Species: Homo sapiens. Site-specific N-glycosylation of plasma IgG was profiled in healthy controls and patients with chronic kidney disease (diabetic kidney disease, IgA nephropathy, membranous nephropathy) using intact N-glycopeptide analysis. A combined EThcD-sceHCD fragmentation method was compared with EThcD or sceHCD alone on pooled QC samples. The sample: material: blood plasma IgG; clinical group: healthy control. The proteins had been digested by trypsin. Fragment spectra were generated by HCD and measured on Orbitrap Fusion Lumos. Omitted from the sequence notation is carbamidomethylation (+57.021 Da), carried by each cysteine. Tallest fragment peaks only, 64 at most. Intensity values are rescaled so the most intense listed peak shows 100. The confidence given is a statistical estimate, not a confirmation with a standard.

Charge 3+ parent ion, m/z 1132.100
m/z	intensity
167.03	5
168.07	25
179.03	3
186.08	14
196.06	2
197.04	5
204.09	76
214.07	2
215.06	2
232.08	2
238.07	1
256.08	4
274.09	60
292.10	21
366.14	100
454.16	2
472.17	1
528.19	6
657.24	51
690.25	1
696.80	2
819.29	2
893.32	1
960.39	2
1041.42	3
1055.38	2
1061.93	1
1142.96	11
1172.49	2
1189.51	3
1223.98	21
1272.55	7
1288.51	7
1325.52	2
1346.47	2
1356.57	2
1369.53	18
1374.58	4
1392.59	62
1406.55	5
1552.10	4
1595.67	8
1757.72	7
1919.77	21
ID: unassigned